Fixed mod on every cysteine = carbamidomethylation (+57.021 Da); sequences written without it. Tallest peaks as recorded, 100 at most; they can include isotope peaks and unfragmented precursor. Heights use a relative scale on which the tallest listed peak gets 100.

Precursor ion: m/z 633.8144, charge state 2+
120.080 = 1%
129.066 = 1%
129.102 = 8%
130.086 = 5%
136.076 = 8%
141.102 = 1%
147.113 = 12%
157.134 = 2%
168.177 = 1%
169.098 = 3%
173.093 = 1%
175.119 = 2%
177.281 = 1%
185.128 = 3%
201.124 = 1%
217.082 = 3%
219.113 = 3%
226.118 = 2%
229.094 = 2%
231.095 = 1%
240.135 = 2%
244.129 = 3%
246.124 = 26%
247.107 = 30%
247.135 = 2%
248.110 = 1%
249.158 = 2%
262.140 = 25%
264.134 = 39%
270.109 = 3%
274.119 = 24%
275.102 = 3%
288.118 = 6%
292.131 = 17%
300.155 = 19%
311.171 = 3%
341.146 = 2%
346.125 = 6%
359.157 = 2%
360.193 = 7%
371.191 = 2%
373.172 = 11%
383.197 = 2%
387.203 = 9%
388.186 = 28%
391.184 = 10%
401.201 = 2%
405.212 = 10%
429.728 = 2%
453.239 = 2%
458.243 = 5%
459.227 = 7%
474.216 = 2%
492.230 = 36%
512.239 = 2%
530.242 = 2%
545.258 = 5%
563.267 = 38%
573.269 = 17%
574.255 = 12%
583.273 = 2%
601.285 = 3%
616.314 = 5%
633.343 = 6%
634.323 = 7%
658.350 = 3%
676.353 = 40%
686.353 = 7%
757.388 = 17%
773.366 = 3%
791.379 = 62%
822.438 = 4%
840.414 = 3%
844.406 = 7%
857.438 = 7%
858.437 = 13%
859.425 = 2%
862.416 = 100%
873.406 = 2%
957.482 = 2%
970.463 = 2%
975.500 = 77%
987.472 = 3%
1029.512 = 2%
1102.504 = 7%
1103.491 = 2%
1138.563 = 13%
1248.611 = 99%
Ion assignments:
m/z 129.102: y1-H2O
m/z 130.086: y1-NH3
m/z 136.076: immonium Y
m/z 147.113: y1
m/z 157.134: internal LA-CO
m/z 173.093: internal AT
m/z 185.128: internal LA
m/z 244.129: y2-H2O
m/z 262.140: y2
m/z 264.134: a2
m/z 274.119: b2-H2O
m/z 275.102: b2-NH3
m/z 292.131: b2
m/z 300.155: internal LAD
m/z 346.125: internal TED
m/z 371.191: internal ADLA
m/z 373.172: y3-H2O
m/z 387.203: b3-H2O
m/z 388.186: b3-NH3
m/z 391.184: y3
m/z 401.201: internal DLAT
m/z 405.212: b3
m/z 458.243: b4-H2O
m/z 459.227: b4-NH3
m/z 474.216: y4-H2O
m/z 492.230: y4
m/z 545.258: y5-H2O
m/z 563.267: y5
m/z 573.269: b5-H2O
m/z 574.255: b5-NH3
m/z 676.353: y6
m/z 686.353: b6-H2O
m/z 757.388: b7-H2O
m/z 773.366: y7-H2O
m/z 791.379: y7
m/z 844.406: y8-H2O
m/z 858.437: b8-H2O
m/z 859.425: b8-NH3
m/z 862.416: y8
m/z 957.482: y9-H2O
m/z 975.500: y9
m/z 987.472: b9-H2O
m/z 1102.504: b10-H2O
m/z 1103.491: b10-NH3
m/z 1138.563: y10
Sequence: QYLADLATEDK
ID confidence: near certain
Theoretical neutral mass: 1265.6139 Da | Precursor mass error: +0.2 ppm | Protein: Pyruvate dehydrogenase [acetyl-transferring]-phosphatase 1, mitochondrial (LOC113494035, A0A7E5VI10)

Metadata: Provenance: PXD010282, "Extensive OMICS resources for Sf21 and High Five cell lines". Species in the dataset: Spodoptera frugiperda and Trichoplusia ni. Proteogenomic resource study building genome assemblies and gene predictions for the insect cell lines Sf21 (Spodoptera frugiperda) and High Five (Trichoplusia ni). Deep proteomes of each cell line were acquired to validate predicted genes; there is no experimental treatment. Conditions of this sample: strain: High Five; material: cells; extract: tryptic peptides, high pH reversed-phase prefractionated; method: MaxQuant Andromeda peak list, HCD FTMS. The peptides result from digestion with trypsin. These are deconvoluted peaks, so an ion of higher charge, the precursor included, can appear at its 1+ m/z.